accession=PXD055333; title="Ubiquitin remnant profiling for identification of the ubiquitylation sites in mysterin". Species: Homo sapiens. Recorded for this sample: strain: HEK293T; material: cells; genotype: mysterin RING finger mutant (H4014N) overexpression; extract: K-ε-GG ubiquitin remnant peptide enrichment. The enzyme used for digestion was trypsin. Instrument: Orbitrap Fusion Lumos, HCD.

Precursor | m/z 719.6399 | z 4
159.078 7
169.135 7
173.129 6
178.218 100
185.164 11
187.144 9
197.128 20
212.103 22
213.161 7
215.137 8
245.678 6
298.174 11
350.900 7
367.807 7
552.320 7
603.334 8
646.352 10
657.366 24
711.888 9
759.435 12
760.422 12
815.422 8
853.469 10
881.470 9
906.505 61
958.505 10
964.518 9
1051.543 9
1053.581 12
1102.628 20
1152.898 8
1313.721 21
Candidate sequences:
1. LTTPVFGK[GG]GVAYDVPNPVFLEQK[GG]K: less likely
Neutral mass: 2874.530 Da
Ion assignments:
y4	646.35
y5 +L	759.44
y6 +F	906.51
y8 +PV	1102.63
y10 +PN	1313.72
y10^2	657.37
y14^2	881.47
b2 +LT	215.14
b2-H2O	197.13
b3-H2O	298.17
a2	187.14
int PN	212.10